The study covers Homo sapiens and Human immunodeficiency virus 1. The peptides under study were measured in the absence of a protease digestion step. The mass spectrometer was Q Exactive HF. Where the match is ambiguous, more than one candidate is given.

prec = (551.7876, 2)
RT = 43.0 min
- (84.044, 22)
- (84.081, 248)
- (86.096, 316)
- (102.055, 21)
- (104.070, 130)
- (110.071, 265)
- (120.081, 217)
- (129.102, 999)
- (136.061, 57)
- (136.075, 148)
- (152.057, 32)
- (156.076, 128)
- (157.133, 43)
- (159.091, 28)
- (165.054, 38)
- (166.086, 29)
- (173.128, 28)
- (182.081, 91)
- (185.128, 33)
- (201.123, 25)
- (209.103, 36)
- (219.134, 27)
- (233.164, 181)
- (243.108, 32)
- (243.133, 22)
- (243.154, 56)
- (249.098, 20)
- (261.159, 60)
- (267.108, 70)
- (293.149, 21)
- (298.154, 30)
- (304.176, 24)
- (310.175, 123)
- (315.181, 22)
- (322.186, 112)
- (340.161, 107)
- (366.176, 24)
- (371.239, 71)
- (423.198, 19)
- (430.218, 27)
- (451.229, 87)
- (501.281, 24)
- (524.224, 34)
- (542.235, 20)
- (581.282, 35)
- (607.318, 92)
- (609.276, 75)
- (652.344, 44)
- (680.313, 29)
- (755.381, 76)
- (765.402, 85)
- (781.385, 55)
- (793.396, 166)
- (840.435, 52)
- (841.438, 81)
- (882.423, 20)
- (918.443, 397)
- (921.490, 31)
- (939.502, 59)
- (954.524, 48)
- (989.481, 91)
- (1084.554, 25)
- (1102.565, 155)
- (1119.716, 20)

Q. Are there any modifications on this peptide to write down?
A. No modification to report.

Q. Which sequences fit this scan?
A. LAHEVGWKY
Reliability: very strong, 99%

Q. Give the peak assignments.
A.
imm(E-H2O) 84.04
imm(K-NH3) 84.08
imm(L/I) 86.10
imm(E) 102.06
imm(H) 110.07
imm(Y) 136.08
a2 157.13
imm(W) 159.09
y1 182.08
b2 185.13
y2-NH3 293.15
b3-H2O 304.18
y2 310.18
b3 322.19
internal HEV 366.18
internal HEVG 423.20
b4 451.23
b6 607.32
y5 652.34
a7 765.40
y6 781.39
b7 793.40
y7 918.44
b8 921.49
y8 989.48
p 1102.57

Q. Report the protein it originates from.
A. Large ribosomal subunit protein uL13 (RPL13A, P40429, Homo sapiens), residues 141 to 149.

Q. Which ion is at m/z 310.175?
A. It is y2 at m/z 310.175: the last 2 residues (KY), charge 1+.